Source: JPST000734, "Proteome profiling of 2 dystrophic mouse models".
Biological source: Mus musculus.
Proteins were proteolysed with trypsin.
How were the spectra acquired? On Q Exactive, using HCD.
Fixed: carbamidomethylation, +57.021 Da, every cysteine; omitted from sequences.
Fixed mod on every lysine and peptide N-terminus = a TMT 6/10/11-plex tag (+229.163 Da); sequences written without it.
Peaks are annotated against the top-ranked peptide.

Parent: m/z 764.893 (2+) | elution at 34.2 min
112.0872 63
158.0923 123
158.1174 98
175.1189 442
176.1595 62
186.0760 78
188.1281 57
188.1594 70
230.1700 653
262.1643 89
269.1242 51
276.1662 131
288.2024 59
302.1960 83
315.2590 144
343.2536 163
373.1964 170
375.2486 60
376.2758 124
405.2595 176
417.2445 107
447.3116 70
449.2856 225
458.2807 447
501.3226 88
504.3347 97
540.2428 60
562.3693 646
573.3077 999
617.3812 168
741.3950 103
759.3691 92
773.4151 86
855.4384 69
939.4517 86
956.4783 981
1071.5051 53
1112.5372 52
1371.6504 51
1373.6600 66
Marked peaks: y1 (175.1189), y3 (417.2445), y8 (956.4783), y9 (1071.5051), b1 (343.2536), b2 (458.2807), b3 (573.3077), b5 (741.3950), b6 (855.4384), b8 (1112.5372), y1-NH3 (158.0923), y8-NH3 (939.4517), a1 (315.2590), int PANQE (540.2428), imm(R-NH3) (112.0872), whole tag (230.1700)
Possible peptides: {"LDDPANQEIER": "almost certain"}
Mods: only the fixed ones; Molecular formula: C61[13C]4H106N17[15N]O24; Theoretical neutral mass: 1527.7732 Da; Matched intensity: 61%; Cleavages seen: 7 of 10; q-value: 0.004; From protein: Aconitate hydratase, mitochondrial (Aco2, Q99KI0); Organism: Mus musculus; Cleavage: one end was not made by the enzyme